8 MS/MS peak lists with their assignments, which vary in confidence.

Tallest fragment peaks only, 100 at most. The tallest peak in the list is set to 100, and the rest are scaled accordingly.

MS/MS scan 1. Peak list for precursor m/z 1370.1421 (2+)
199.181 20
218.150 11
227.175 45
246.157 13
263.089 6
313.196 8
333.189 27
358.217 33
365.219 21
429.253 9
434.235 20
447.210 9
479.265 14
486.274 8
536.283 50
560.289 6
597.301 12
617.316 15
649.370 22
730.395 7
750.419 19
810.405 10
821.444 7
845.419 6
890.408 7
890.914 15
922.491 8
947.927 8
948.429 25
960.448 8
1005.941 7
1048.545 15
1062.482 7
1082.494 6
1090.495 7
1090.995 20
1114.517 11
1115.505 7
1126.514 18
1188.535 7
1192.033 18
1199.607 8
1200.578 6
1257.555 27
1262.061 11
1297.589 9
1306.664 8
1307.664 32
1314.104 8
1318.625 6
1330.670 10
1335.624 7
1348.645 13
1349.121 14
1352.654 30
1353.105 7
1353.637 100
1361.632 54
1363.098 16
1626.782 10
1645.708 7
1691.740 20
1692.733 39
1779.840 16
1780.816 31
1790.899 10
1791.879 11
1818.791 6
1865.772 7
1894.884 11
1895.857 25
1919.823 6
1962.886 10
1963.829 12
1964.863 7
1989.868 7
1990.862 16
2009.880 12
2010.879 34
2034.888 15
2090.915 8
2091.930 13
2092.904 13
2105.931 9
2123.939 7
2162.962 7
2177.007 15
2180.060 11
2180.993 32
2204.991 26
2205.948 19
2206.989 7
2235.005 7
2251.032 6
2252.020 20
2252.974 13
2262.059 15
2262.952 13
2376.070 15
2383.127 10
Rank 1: LLMM(ox)AGIDDCYTSARGCTATLGNFAK
Confidence: 0.90
Peak annotations: a2 199.181 | y2 218.150 | b2 227.175 | b3 358.217 | y3 365.219 | y4 479.265 | y5 536.283 | y6 649.370 | y7 750.419 | y8 821.444 | y9 922.491 | y21++ 1082.494 | precursor-NH3++ 1361.632 | b19 1989.868 | b19 M+1 1990.862 | b20 2090.915 | b20 M+1 2091.930 | y22 2235.005

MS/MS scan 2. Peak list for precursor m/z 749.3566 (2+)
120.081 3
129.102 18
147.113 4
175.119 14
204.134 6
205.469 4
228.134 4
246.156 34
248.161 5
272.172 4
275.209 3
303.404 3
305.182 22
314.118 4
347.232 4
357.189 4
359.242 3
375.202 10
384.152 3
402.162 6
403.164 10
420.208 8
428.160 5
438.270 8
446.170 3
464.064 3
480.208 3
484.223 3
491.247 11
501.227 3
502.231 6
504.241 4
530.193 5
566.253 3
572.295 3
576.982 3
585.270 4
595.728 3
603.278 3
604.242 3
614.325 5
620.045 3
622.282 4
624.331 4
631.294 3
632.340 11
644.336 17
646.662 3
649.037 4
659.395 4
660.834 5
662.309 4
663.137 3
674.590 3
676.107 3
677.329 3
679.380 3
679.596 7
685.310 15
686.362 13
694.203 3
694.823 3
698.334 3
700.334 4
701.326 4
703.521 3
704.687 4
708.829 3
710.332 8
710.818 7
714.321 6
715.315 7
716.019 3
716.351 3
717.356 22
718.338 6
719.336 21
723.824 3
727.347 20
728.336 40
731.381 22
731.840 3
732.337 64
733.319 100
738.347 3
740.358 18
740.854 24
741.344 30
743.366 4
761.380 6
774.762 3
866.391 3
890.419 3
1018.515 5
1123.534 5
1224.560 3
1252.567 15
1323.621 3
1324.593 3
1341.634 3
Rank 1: VQTEKEEKEEAR with a sodium ion in place of a proton (+21.982 Da) (unlocalised)
Confidence: 0.90
Peak annotations: y1 175.119 | b2 228.134 | y2 246.156 | y3-H2O 357.189 | y3 375.202 | b4 480.208 | y4 504.241 | y9++ 585.270 | y5-H2O 614.325 | y5 632.340 | b11++ 662.309 | b6-H2O 719.336 | precursor-H2O++ 740.358 | precursor-NH3++ 740.854 | y6-H2O 743.366 | y6 761.380 | b7 866.391 | y7 890.419 | y8 1018.515 | b9 1123.534 | b10 1252.567 | b11 1323.621

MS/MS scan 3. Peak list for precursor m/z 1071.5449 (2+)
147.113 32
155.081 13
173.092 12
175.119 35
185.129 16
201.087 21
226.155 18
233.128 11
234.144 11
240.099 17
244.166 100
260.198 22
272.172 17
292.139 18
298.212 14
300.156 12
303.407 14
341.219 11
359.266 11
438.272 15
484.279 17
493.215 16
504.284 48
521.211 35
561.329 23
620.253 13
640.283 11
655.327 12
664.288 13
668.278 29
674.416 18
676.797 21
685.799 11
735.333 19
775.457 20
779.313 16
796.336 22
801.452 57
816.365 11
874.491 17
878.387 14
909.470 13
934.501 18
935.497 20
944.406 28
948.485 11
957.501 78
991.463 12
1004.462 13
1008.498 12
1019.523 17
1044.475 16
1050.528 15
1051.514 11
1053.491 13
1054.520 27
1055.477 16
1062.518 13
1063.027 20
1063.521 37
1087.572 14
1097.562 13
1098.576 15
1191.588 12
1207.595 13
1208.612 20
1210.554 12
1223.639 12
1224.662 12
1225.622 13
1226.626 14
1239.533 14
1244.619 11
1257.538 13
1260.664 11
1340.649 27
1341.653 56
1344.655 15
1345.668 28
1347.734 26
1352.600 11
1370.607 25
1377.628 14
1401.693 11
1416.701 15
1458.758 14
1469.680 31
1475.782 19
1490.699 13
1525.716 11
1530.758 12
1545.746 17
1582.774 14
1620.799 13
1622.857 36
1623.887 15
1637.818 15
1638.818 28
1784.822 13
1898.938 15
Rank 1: ALLADIEAHYQ(deam)DPSLPYPK
Confidence: 0.90
Peak annotations: y1 147.113 | b2 185.129 | y2-H2O 226.155 | y2 244.166 | b3 298.212 | int LAD 300.156 | b5 484.279 | y4 504.284 | y7 801.452 | b9 934.501 | b9 M+1 935.497 | precursor-H2O++ 1062.518 | precursor-NH3++ 1063.027 | precursor-NH3++ M+1 1063.521 | b10 1097.562 | b11-H2O 1208.612 | b11 1226.626 | b12 1341.653 | y11 1345.668 | y12 1416.701 | b14 1525.716 | y13 1545.746 | b15-H2O 1620.799 | b15 1638.818 | b17 1898.938

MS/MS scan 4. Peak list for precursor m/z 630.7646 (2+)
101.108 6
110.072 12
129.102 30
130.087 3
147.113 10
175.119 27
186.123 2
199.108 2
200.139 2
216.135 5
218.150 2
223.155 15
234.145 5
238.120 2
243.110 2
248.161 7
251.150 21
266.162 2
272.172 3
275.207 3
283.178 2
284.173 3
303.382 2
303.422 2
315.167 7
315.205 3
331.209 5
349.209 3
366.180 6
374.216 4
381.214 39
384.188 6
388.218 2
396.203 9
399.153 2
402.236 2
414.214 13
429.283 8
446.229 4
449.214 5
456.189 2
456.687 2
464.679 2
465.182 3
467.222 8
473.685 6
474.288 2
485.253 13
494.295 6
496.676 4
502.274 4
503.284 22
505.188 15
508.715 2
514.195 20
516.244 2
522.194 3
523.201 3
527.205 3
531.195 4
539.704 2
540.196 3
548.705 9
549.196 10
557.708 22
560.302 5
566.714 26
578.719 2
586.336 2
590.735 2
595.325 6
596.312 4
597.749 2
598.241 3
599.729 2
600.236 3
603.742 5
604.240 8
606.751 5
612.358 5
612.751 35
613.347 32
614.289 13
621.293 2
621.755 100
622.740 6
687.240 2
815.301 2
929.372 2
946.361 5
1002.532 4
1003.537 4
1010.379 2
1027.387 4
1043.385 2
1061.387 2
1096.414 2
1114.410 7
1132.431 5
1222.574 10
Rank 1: not identified

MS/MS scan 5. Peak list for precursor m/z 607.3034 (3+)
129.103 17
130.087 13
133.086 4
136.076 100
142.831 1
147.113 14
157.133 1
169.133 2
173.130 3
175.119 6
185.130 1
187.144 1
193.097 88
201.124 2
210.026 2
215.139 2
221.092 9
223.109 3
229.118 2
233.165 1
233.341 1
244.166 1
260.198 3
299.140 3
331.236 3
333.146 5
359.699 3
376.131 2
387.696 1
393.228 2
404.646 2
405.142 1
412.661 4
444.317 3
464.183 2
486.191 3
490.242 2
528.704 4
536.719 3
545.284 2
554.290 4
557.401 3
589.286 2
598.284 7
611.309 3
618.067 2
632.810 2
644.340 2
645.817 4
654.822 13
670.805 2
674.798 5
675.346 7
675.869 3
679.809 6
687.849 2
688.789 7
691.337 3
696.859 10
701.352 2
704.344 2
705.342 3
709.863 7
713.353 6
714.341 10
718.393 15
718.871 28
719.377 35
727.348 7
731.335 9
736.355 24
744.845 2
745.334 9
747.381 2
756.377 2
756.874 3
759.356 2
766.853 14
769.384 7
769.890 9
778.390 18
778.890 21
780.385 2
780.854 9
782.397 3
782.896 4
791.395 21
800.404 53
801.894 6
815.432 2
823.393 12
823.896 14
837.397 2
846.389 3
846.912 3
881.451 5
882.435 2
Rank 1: GYYSLETFTYLLALK and a potassium ion in place of a proton (+37.956 Da), position not fixed by the fragments
Confidence: 0.90
Peak annotations: y1-H2O 129.103 | y1-NH3 130.087 | Y immonium 136.076 | y1 147.113 | int LA-CO 157.133 | int SL-CO 173.130 | int LA 185.130 | a2 193.097 | int SL 201.124 | b2 221.092 | y2 260.198 | y3 331.236 | y4 444.317 | y5 557.401 | y11++ 675.346 | y12-H2O++ 709.863 | y12++ 718.871 | y12++ M+1 719.377 | y13-H2O++ 791.395 | y13++ 800.404

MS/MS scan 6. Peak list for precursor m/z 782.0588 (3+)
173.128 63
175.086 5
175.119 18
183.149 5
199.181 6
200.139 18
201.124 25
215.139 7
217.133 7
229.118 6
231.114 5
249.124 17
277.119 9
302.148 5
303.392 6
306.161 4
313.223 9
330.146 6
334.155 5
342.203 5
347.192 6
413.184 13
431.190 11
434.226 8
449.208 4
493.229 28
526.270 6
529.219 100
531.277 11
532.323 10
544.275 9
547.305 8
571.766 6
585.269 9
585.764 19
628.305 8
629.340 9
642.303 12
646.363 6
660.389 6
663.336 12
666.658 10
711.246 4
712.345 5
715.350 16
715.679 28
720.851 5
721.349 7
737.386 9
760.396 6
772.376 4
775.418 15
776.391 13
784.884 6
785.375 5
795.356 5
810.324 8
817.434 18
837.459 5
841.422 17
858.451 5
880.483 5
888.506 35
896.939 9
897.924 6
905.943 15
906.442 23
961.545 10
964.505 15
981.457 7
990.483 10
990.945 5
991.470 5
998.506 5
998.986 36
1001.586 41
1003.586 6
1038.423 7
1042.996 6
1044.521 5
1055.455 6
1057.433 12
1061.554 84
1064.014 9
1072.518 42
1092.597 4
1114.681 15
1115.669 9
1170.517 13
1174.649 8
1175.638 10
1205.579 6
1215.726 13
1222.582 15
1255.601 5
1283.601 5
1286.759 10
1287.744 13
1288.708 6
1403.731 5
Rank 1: SIFWELQDIIPFGNNPIFR plus a potassium ion in place of a proton (+37.956 Da), site not determined
Confidence: 0.90
Peak annotations: a2 173.128 | y1 175.119 | b2 201.124 | int PFG 302.148 | y9++ 531.277 | y4 532.323 | y5-NH3 629.340 | y5 646.363 | y12-NH3++ 712.345 | y17+++ 715.350 | y17+++ M+1 715.679 | y12++ 720.851 | y12++ M+1 721.349 | y6 760.396 | b6 776.391 | y13++ 784.884 | y7 817.434 | y14++ 841.422 | y15-H2O++ 896.939 | y15++ 905.943 | y15++ M+1 906.442 | y8 964.505 | y16-NH3++ 990.483 | y16++ 998.986 | y9-NH3 1044.521 | b8 1057.433 | y9 1061.554 | y17-NH3++ 1064.014 | y17++ 1072.518 | b9 1170.517 | y10 1174.649 | a10 1255.601 | b10 1283.601

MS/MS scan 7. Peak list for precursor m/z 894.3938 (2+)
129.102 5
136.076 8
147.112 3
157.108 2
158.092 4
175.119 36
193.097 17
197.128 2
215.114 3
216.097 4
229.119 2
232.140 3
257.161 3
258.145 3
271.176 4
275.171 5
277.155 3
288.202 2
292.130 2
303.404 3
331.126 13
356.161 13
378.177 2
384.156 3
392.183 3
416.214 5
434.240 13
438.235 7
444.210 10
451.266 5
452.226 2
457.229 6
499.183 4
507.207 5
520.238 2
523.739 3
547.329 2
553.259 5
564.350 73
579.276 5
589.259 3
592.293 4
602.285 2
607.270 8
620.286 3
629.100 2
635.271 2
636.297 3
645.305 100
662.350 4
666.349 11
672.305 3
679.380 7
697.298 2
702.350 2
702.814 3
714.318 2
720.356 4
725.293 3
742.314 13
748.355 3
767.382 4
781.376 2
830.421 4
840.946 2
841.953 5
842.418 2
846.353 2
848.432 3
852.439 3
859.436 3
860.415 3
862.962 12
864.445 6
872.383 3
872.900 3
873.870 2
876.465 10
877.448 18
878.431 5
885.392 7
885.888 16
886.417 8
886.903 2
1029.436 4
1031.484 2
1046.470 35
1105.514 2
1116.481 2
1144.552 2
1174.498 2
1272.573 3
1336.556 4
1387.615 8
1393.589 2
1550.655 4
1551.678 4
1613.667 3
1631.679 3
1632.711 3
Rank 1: (cam)-YYDSRPGGYGYGYGR
Confidence: 0.65
Competing matches: something unlisted (confidence 0.35)
Peak annotations: Y immonium 136.076 | y1-H2O 157.108 | y1-NH3 158.092 | y1 175.119 | a1 193.097 | y2-NH3 215.114 | y2 232.140 | a2 356.161 | y3-NH3 378.177 | b2 384.156 | y4 452.226 | b3 499.183 | y10++ 523.739 | y12-H2O++ 636.297 | y12++ 645.305 | y6 672.305 | b12++ 697.298 | y13++ 702.814 | a5 714.318 | b5-NH3 725.293 | b5 742.314 | precursor-H2O++ 885.392 | precursor-NH3++ 885.888 | y10-NH3 1029.436 | y10 1046.470 | b9 1116.481 | y12-NH3 1272.573 | b11 1336.556 | y13-NH3 1387.615 | b12 1393.589 | y14-NH3 1550.655 | b14 1613.667

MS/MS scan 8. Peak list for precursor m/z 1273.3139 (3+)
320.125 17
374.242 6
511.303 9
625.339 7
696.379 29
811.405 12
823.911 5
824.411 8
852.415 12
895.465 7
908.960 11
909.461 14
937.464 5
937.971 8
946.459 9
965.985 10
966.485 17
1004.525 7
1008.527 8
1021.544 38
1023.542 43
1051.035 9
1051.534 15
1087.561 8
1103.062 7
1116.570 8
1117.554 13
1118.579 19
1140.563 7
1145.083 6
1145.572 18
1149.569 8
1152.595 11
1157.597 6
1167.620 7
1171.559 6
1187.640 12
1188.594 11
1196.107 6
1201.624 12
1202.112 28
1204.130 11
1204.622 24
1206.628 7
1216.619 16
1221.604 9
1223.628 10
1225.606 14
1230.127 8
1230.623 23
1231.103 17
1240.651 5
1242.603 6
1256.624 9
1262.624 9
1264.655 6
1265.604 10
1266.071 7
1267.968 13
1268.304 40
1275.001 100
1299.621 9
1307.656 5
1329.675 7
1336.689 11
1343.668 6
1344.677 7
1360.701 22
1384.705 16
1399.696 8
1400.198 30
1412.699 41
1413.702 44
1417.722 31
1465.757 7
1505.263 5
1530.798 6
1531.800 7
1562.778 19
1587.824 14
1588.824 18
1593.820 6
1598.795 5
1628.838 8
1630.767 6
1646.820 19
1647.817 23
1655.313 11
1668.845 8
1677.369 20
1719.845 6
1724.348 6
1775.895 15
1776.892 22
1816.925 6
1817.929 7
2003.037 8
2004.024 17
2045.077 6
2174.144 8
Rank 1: unknown

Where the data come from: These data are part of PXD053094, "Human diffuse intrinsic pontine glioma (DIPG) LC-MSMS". The biological material was derived from Homo sapiens. The study examines how H3.3K27M oncohistones drive CREB5/ID1 expression to sustain stem-like states in diffuse intrinsic pontine glioma cells, and how CREB5 cooperates with BRG1. Flag-tag immunoprecipitation coupled with mass spectrometry was used to identify interaction partners of a Flag-tagged bait, compared with an empty-vector control. The sample: material: anti-Flag immunoprecipitate from whole-cell lysate; extract: Flag affinity pull-down, SDS-PAGE gel bands. The digest was prepared with trypsin. Fragment spectra were generated by HCD and measured on Q Exactive HF.